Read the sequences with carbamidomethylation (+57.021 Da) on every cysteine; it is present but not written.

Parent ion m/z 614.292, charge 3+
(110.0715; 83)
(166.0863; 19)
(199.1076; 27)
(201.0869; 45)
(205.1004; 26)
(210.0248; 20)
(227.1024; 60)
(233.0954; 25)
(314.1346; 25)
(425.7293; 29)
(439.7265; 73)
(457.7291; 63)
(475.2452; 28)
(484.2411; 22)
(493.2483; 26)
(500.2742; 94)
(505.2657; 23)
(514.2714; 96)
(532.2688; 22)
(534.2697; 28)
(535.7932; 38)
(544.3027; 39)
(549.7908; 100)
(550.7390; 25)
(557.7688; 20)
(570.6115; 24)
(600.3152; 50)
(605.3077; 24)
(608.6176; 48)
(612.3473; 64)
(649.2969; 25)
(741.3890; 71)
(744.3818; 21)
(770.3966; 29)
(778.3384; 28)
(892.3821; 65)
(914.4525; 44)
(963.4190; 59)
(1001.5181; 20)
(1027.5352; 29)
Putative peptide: LRNIDEHANEDVERM - almost certain, 99%
Share of listed intensity explained: 37%
Bond coverage: 7 of 14
From protein: Ras-related protein Rab-10 (RAB10, P61026)
Protein's organism: Homo sapiens
Measured neutral mass: 1839.854 Da
Cleavage: one end was not made by the enzyme
Fragment annotation: 534.2697 y4, 649.2969 y5, 778.3384 y6, 892.3821 y7, 963.4190 y8, 550.7390 y9++, 612.3473 b5, 741.3890 b6, 439.7265 b7++, 475.2452 b8++, 532.2688 b9++, 608.6176 precursor-NH3+++, 110.0715 immonium H

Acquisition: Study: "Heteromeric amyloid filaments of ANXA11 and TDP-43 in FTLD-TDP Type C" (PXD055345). Source species: Homo sapiens. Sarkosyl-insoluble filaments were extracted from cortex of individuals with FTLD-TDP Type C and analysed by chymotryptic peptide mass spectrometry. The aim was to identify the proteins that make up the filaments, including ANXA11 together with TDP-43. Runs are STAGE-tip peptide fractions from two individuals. The sample: material: prefrontal cortex, sarkosyl-insoluble filament extract; clinical group: FTLD-TDP type C; extract: sarkosyl-insoluble, chymotrypsin digest; fraction: 1. Digestion of the proteins employed chymotrypsin. These are HCD spectra acquired on Q Exactive Plus.